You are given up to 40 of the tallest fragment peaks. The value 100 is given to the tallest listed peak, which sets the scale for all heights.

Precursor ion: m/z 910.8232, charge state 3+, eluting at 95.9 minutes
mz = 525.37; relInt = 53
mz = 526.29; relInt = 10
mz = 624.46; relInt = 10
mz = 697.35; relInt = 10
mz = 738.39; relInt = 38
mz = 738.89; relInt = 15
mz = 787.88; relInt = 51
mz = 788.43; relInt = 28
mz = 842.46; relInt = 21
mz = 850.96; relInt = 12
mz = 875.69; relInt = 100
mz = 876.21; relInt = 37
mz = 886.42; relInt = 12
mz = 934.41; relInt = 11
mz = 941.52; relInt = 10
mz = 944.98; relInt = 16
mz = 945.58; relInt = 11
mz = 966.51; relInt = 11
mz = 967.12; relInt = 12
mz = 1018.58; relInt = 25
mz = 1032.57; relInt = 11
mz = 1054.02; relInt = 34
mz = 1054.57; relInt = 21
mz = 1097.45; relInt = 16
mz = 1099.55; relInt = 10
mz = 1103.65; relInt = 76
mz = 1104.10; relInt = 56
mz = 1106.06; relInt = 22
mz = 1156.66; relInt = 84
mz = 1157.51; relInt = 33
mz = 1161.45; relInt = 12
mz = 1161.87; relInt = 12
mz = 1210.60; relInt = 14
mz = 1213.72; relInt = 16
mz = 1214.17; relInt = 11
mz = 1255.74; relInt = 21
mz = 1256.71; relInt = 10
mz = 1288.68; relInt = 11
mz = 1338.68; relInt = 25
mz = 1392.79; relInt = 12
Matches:
  [+304.2071]-SDALNEYIQHVGSAVFAVPPGVR (almost certain)
Mods: a TMTpro tag on the N-terminus | Formula: C117[13C]7H193N31[15N]2O36 | Calculated mass: 2729.4462 Da | Cleavages seen: 12 of 22 | From protein: Deferrochelatase (KY5_2274, A0A291Q6R2) | Species: Streptomyces formicae | Precursor neutral mass: 2729.448 Da
Fragment ions:
y5	525.37
y5 M+1	526.29
y6	624.46
y14++	697.35
b10++	738.39
b11++	787.88
y8	842.46
b13-H2O++	850.96
b14-H2O++	886.42
b6	934.41
y9	941.52
b15++	944.98
b16++	1018.58
b17++	1054.02
b7	1097.45
y11	1099.55
b18++	1103.65
y12	1156.66
y12 M+1	1157.51
b8	1210.60
y13	1255.74
y13 M+1	1256.71
b9	1338.68
y14	1392.79

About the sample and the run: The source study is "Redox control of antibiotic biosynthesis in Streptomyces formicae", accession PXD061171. The sample material stems from Streptomyces formicae. Conditions of this sample: material: whole-cell biomass; medium: SFM agar; time: 5 days growth. Proteins were digested with trypsin. The instrument was Orbitrap Eclipse, and the fragmentation method was CID. Expect fragment mass errors of up to 0.5 m/z.